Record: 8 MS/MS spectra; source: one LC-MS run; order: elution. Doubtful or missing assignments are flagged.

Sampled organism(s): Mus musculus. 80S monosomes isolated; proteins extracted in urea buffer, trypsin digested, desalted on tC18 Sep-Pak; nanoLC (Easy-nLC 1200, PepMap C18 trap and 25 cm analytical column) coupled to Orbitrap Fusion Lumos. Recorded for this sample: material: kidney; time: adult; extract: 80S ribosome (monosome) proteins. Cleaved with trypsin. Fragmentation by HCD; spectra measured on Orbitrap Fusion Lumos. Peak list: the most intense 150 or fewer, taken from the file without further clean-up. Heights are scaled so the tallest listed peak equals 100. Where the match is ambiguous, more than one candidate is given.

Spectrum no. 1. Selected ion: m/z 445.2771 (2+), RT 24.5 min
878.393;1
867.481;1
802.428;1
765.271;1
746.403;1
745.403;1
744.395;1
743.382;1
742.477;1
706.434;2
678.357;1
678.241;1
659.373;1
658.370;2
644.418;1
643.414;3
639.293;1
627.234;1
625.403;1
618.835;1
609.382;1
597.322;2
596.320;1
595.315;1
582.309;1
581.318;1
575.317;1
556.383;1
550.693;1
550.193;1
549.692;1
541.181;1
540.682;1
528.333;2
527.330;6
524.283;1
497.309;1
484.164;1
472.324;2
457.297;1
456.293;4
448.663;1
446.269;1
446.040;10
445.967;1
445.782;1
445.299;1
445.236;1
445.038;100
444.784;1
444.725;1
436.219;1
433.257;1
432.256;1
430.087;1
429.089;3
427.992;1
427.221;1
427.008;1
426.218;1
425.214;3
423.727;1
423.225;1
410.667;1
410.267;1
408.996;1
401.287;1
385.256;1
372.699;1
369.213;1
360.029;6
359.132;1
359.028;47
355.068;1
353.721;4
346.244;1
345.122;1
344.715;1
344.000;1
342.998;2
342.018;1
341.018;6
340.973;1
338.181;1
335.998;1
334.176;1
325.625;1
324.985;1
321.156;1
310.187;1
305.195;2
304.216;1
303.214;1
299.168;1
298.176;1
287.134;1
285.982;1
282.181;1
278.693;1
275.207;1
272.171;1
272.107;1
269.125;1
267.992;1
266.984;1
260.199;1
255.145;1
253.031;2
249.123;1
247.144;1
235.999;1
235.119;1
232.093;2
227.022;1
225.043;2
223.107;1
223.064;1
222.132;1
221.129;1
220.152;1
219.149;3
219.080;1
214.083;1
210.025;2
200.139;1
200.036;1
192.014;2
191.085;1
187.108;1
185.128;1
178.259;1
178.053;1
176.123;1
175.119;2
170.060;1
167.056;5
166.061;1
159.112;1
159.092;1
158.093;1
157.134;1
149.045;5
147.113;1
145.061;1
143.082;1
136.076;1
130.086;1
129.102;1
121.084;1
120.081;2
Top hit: FVSPLAKK
Certainty: 0.55
Close rivals: other, probability 0.45
Peak annotations:
120.081	Imm-F
121.084	Imm-F isotope
129.102	y1-H2O
130.086	y1-NH3
147.113	y1
219.149	a2
220.152	a2 isotope
247.144	b2
275.207	y2
278.693	y5++
334.176	b3
346.244	y3
556.383	y5
625.403	y6-H2O
643.414	y6
644.418	y6 isotope
742.477	y7

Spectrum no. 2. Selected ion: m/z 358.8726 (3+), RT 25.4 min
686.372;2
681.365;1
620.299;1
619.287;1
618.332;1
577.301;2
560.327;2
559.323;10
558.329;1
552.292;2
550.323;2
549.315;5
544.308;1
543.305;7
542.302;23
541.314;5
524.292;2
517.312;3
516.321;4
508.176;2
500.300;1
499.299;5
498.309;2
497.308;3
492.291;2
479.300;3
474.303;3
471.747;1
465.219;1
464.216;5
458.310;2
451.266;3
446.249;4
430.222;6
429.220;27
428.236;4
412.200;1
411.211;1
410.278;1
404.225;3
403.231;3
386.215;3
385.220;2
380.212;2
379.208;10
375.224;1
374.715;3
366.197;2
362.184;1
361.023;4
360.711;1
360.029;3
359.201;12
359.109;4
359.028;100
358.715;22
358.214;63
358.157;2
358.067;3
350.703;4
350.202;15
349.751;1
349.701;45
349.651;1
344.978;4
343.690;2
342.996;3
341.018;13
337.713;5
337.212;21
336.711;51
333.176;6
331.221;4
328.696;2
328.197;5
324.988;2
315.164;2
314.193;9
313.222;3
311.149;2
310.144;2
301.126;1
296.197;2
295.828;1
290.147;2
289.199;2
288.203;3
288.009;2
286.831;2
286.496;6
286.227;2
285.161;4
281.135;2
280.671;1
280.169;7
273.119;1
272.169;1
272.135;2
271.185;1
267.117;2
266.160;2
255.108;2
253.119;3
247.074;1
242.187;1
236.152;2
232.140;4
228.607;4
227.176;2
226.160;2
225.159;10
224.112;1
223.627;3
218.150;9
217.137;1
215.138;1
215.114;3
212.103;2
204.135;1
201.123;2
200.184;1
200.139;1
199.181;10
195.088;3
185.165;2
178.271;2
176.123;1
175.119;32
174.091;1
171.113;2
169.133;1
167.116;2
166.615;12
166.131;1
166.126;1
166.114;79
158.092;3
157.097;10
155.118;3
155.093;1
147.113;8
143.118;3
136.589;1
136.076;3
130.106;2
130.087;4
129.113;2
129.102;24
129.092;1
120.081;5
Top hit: KLAPSLMDAK selected as M+1
Certainty: 0.90
Peak annotations:
129.102	y1-H2O
130.087	y1-NH3
130.106	y1-H2O isotope
147.113	y1
200.139	y2-H2O
201.123	y2-NH3
218.150	y2
225.159	b2-NH3
226.160	b2-NH3 isotope
242.187	b2
296.197	b3-NH3
313.222	b3
315.164	y3-H2O
333.176	y3
410.278	b4
464.216	y4
465.219	y4 isotope
479.300	b5-H2O
497.308	b5
498.309	b5 isotope
577.301	y5

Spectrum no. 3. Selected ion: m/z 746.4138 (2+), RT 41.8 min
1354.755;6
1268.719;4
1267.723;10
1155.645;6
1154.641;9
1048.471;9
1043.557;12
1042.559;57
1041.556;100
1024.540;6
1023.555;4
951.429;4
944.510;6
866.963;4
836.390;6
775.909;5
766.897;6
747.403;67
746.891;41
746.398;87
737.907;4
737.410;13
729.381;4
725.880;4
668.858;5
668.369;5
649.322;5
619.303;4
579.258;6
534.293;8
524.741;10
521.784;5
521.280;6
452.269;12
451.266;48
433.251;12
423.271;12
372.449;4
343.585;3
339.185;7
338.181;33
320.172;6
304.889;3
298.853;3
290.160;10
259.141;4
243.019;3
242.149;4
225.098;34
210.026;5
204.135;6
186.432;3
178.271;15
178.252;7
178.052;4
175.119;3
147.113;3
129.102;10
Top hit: HSLLPPVVDTTQGK
Certainty: 0.99
Peak annotations:
129.102	y1-H2O
147.113	y1
204.135	y2
225.098	b2
320.172	b3-H2O
338.181	b3
339.185	b3 isotope
423.271	a4
433.251	b4-H2O
451.266	b4
452.269	b4 isotope
521.280	y10++
521.784	y10++ isotope
534.293	y5
649.322	y6
737.410	prec-H2O++
737.907	prec-H2O++ isotope
944.510	y9
1023.555	y10-H2O
1024.540	y10-NH3
1041.556	y10
1042.559	y10 isotope
1043.557	y10 2nd isotope
1154.641	y11
1155.645	y11 isotope
1267.723	y12
1268.719	y12 isotope
1354.755	y13

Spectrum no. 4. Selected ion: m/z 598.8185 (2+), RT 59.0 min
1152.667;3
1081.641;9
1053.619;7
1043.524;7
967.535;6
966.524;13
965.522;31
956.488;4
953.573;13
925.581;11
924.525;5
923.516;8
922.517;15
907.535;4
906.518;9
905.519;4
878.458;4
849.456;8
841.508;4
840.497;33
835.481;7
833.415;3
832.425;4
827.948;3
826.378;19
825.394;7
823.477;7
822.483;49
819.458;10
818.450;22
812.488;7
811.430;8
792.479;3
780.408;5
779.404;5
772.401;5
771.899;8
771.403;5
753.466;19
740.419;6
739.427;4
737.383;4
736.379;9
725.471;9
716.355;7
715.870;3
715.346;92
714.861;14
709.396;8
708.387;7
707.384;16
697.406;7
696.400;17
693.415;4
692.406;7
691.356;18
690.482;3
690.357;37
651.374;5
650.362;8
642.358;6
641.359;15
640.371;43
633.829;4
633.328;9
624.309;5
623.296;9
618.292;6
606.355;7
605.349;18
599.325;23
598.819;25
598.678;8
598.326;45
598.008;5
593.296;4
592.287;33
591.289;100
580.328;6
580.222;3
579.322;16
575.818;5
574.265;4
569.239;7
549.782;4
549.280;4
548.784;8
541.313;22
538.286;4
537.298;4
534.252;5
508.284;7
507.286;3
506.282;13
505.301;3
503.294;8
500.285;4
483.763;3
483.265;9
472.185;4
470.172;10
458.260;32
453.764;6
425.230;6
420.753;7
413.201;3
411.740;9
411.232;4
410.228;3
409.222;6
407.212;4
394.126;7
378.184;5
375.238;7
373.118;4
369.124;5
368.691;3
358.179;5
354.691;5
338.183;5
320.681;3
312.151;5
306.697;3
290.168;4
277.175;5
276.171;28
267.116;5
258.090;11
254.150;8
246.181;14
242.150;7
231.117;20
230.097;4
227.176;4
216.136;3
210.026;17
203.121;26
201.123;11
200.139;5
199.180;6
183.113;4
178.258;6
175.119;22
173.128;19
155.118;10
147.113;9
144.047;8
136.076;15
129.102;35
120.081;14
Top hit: VMFKVPGFDR selected as M+1
Certainty: 0.99
Peak annotations:
120.081	Imm-F
175.119	y1
203.121	a2
231.117	b2
254.150	internal VPG
375.238	internal FKV
378.184	b3
407.212	internal MFK
483.265	y8++
483.763	y8++ isotope
506.282	b4
507.286	b4 isotope
548.784	y9++
549.280	y9++ isotope
549.782	y9++ 2nd isotope
574.265	y5-NH3
591.289	y5
592.287	y5 isotope
605.349	b5
606.355	b5 isotope
690.357	y6
691.356	y6 isotope
818.450	y7
819.458	y7 isotope
965.522	y8
966.524	y8 isotope
967.535	y8 2nd isotope

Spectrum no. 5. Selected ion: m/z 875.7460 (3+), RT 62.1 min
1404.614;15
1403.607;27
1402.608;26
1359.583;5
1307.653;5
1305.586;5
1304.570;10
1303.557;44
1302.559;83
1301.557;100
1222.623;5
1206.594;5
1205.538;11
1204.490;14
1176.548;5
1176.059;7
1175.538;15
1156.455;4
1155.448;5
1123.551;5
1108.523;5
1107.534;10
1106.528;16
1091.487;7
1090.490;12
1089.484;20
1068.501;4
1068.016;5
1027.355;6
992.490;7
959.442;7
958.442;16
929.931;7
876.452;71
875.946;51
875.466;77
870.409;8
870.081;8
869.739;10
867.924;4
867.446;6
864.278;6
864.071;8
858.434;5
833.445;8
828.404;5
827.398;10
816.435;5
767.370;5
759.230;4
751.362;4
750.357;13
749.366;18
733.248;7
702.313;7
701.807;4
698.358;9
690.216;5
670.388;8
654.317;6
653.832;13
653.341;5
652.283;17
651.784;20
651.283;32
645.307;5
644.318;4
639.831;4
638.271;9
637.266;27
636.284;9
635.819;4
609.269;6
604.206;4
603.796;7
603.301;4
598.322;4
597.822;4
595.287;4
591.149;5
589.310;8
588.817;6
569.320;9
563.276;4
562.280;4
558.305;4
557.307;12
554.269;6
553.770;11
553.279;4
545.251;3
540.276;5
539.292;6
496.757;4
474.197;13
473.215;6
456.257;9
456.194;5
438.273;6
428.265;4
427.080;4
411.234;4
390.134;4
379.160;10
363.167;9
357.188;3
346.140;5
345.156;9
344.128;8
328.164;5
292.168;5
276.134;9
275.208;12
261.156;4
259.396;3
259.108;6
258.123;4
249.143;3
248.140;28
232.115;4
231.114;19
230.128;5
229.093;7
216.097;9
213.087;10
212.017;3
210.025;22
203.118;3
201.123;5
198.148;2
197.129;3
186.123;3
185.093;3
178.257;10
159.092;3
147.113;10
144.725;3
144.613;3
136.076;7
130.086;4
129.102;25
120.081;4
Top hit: QFSQYIKNNVTPDMMEEMYKK selected as M+1
Certainty: 0.98
Peak annotations:
120.081	Imm-F
129.102	y1-H2O
130.086	y1-NH3
136.076	Imm-Y
147.113	y1
185.093	internal PD-CO
201.123	internal VT
213.087	internal PD
216.097	internal SQ
229.093	internal NN
248.140	a2
249.143	a2 isotope
258.123	b2-H2O
259.108	b2-NH3
275.208	y2
276.134	b2
292.168	internal YK
328.164	internal NNV
344.128	internal PDM
345.156	b3-H2O
346.140	b3-NH3
357.188	internal KNN
363.167	b3
379.160	internal SQY
390.134	internal MEE
438.273	y3
456.257	internal KNNV
473.215	b4-H2O
474.197	b4-NH3
553.279	b9-H2O++
553.770	b9-NH3++
554.269	b9-NH3++ isotope
562.280	b9++
603.301	b10-NH3++
636.284	b5-H2O
637.266	b5-NH3
638.271	b5-NH3 isotope
651.283	y10++
651.784	y10++ isotope
652.283	y10++ 2nd isotope
653.341	b11-H2O++
653.832	b11-NH3++
698.358	y5
701.807	y11++
702.313	y11++ isotope
749.366	b6-H2O
767.370	b6
827.398	y6
828.404	y6 isotope
869.739	prec-NH3+++
870.081	prec-NH3+++ isotope
870.409	prec-NH3+++ 2nd isotope
958.442	y7
959.442	y7 isotope
992.490	b8-NH3
1089.484	y8
1090.490	y8 isotope
1091.487	y8 2nd isotope
1106.528	b9-NH3
1107.534	b9-NH3 isotope
1123.551	b9
1222.623	b10
1301.557	y10
1302.559	y10 isotope
1303.557	y10 2nd isotope
1304.570	y10 3rd isotope
1402.608	y11
1403.607	y11 isotope
1404.614	y11 2nd isotope

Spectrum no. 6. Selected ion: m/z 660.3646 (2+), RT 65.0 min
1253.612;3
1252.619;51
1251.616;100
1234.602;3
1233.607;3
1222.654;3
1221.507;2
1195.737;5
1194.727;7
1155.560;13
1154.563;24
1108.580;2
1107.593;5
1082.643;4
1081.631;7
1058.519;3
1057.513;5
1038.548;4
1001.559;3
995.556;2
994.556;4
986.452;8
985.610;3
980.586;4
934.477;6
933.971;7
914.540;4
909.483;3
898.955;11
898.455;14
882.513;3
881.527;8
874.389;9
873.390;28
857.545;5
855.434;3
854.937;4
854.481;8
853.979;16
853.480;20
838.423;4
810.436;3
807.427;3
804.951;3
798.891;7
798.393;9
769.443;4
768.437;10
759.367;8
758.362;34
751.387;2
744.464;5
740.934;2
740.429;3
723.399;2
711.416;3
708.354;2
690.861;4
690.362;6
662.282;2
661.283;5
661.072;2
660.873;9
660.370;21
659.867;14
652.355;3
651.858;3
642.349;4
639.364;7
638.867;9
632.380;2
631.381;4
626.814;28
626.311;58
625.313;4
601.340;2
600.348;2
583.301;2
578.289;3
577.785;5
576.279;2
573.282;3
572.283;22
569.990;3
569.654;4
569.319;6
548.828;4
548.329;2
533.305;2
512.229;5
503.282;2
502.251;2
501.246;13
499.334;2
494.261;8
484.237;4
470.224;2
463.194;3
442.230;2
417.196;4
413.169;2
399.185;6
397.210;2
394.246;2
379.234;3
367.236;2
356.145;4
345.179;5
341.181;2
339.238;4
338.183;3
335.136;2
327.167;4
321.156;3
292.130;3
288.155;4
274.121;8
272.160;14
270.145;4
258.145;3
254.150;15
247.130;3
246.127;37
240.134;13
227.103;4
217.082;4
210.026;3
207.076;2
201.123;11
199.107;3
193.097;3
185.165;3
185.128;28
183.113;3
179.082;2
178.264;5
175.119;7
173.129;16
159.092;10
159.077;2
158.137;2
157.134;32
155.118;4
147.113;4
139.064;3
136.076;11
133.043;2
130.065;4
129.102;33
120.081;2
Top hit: none found

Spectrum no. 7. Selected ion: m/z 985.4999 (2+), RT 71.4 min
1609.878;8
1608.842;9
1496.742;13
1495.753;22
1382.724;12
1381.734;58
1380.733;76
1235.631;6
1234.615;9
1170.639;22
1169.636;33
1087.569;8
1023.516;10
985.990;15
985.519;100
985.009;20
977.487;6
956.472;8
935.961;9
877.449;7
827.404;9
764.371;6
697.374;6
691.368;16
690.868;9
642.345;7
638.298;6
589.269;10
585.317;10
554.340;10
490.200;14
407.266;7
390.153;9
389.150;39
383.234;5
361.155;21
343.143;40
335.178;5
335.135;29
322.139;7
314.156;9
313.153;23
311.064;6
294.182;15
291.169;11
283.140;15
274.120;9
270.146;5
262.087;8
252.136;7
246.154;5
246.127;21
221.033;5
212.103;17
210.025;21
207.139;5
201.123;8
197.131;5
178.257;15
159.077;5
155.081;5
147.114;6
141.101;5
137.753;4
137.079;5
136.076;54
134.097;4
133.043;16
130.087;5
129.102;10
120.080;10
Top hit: VTC(cam)IDPNPNFEKFLFK selected as M+1
Certainty: 0.99
Peak annotations:
120.080	Imm-F
129.102	y1-H2O
130.087	y1-NH3
133.043	Imm-C(cam)
147.114	y1
201.123	b2
294.182	y2
343.143	b3-H2O
361.155	b3
389.150	internal C(cam)ID
390.153	internal C(cam)ID isotope
407.266	y3
490.200	internal TC(cam)ID
554.340	y4
585.317	y9++
589.269	b5
642.345	y10++
690.868	y11++
691.368	y11++ isotope
1169.636	y9
1170.639	y9 isotope
1380.733	y11
1381.734	y11 isotope
1495.753	y12
1608.842	y13

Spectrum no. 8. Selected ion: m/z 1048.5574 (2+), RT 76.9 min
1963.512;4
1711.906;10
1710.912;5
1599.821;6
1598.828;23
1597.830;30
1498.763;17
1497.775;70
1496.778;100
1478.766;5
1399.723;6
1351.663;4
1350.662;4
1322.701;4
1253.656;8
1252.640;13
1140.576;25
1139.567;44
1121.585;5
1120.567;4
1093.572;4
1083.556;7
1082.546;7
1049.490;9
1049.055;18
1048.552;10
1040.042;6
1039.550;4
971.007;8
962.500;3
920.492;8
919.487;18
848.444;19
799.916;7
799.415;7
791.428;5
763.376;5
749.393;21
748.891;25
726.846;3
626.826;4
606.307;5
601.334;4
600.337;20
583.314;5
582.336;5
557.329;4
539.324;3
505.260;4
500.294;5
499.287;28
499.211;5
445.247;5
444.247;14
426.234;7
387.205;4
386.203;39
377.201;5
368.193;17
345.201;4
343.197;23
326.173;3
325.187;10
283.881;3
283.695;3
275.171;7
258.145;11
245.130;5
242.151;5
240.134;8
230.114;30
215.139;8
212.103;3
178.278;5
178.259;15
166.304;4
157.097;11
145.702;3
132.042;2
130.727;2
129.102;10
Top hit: (carb)-ITQLTPFIGYAGGKTQTEK
Certainty: 0.85
Close rivals: other, probability 0.15
Peak annotations:
129.102	a1
157.097	b1
212.103	internal TQ-H2O
215.139	internal LT
230.114	internal TQ
240.134	b2-H2O
242.151	internal QL
245.130	internal PF
258.145	b2
325.187	internal TQL-H2O
343.197	internal TQL
368.193	b3-H2O
377.201	y3
386.203	b3
387.205	b3 isotope
444.247	internal TQLT
445.247	internal TQLT isotope
499.287	b4
500.294	b4 isotope
505.260	y4
582.336	b5-H2O
583.314	b5-NH3
600.337	b5
606.307	y5
626.826	y12++
748.891	y14++
749.393	y14++ isotope
791.428	y7
799.415	y15++
799.916	y15++ isotope
848.444	y8
919.487	y9
920.492	y9 isotope
1039.550	prec-H2O++
1040.042	prec-NH3++
1048.552	prec++
1049.055	prec++ isotope
1082.546	y10
1083.556	y10 isotope
1139.567	y11
1140.576	y11 isotope
1252.640	y12
1399.723	y13
1478.766	y14-H2O
1496.778	y14
1497.775	y14 isotope
1597.830	y15
1598.828	y15 isotope
1599.821	y15 2nd isotope
1710.912	y16